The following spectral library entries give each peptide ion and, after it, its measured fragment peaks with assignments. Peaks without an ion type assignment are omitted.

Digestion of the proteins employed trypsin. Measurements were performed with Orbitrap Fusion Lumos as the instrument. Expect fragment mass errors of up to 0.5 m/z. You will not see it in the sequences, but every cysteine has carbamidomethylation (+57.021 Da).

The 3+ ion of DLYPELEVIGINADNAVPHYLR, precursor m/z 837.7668
136.17 821 immonium Y
175.18 126 y1
201.14 499 a2
229.17 300 b2
288.24 77 y2
343.34 230 y5^2+
374.29 72 b3-H2O
451.35 93 y3
471.31 70 b4-H2O
485.43 90 y8^2+
588.44 72 y4
685.43 999 y5
686.43 296 y5 isotope
707.56 81 y19^3+
720.73 120 y13^2+
777.20 82 y14^2+
784.49 129 y6
855.57 74 y7
969.51 146 y8
1060.88 112 y19^2+
1084.51 115 y9
1269.66 90 y11
1439.67 73 y13
Estimated probability: 99%

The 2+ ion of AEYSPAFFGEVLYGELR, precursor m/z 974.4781
120.13 754 immonium F
136.14 999 immonium Y
173.15 209 a2
175.16 239 y1
201.15 682 b2
288.24 347 y2
364.23 252 b3
423.26 340 a4
451.30 237 b4
474.31 414 y4
530.28 190 b5-H2O
637.29 295 y5
749.65 409 y13^2+
750.40 789 y6
751.39 316 y6 isotope
849.46 258 y7
1035.51 328 y9
1182.61 306 y10
Estimated probability: 99%